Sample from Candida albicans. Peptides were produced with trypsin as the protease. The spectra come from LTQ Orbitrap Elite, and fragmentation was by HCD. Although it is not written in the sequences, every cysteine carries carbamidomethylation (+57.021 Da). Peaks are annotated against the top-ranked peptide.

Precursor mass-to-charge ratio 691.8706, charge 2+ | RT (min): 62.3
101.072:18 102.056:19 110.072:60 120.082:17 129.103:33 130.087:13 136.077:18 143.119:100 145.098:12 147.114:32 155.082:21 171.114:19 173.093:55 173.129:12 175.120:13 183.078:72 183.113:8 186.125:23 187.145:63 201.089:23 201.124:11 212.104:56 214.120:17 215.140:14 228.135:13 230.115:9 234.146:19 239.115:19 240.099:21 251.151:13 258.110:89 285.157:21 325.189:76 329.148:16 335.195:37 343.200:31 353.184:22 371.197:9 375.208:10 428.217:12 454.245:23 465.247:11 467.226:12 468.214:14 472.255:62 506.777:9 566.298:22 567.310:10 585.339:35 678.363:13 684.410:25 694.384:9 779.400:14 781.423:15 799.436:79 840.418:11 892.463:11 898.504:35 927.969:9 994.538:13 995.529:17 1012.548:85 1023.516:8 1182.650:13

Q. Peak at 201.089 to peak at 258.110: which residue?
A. Here the gap is 57.021, a match for glycine (G) with its residue mass of 57.021.

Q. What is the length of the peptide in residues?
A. Peptide length = 13 residues.

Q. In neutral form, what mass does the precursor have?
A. 1381.727 Da, obtained as 2 × (m/z − 1.00728).

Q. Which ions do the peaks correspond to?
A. 102.056 [a1] | 110.072 [imm(H)] | 129.103 [y1-H2O] | 130.087 [y1-NH3] | 143.119 [internal GI-CO] | 147.114 [y1] | 171.114 [internal GI] | 173.093 [a2] | 183.078 [b2-H2O] | 186.125 [internal NV-CO] | 201.089 [b2] | 214.120 [internal NV] | 228.135 [internal IN] | 230.115 [a3] | 234.146 [y2] | 239.115 [internal HT] | 240.099 [b3-H2O] | 251.151 [internal LH] | 258.110 [b3] | 285.157 [internal GIN] | 329.148 [internal NVD] | 335.195 [y3] | 343.200 [a4] | 353.184 [b4-H2O] | 371.197 [b4] | 428.217 [internal NVDV] | 454.245 [y4-H2O] | 465.247 [internal DVLH] | 467.226 [b5-H2O] | 468.214 [b5-NH3] | 472.255 [y4] | 506.777 [y9++] | 566.298 [b6-H2O] | 585.339 [y5] | 684.410 [y6] | 781.423 [y7-H2O] | 799.436 [y7] | 898.504 [y8] | 994.538 [y9-H2O] | 995.529 [y9-NH3] | 1012.548 [y9] | 1182.650 [y11]

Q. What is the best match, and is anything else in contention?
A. EAGINVDVLHTSK (99%)

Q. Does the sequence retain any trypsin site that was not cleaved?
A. Zero.

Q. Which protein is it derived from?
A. Phosphoglycerate mutase (GPM1, P82612), residues 45 to 57.

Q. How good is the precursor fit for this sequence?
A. Theory gives m/z 691.8673; the error is then +4.7 ppm.